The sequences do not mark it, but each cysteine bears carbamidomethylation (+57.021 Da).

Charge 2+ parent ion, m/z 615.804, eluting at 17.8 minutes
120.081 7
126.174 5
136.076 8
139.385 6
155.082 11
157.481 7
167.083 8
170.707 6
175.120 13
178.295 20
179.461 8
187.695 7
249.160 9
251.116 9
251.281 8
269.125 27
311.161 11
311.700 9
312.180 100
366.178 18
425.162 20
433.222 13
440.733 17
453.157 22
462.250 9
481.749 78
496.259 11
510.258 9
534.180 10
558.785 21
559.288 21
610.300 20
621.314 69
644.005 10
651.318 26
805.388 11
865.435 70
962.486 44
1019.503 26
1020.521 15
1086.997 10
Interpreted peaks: 175.120 -> y1 +R | 312.180 -> y2 +H | 621.314 -> y5 +PPD | 865.435 -> y7 +PF | 433.222 -> y7^2+ | 962.486 -> y8 +P | 481.749 -> y8^2+ | 1019.503 -> y9 +G | 510.258 -> y9^2+ | 558.785 -> y10^2+ +P | 269.125 -> b4 | 366.178 -> b5 +P | 610.300 -> b7 +PF | 251.116 -> b4-18 | 155.082 -> GP internal | 496.259 -> PGPPF internal | 651.318 -> PPFPPD internal | 120.081 -> Imm-F | 559.288 -> y10^2+ iso1
Candidates:
1. GGPGPPFPPDHR, 99%
Modifications: none | Matched intensity: 71% | Bonds covered: 7 of 11 | Organism: Homo sapiens | Observed mass: 1229.593 Da | Order not fixed by the main ion series: P6-F7, P8-D10

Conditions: Source organism: Homo sapiens. Conditions of this sample: strain: HepG2; material: cell lysate; extract: biotinylated RNA probe streptavidin pull-down; fraction: gel band 02. Protease: trypsin. The peptides were measured on Orbitrap Fusion Lumos.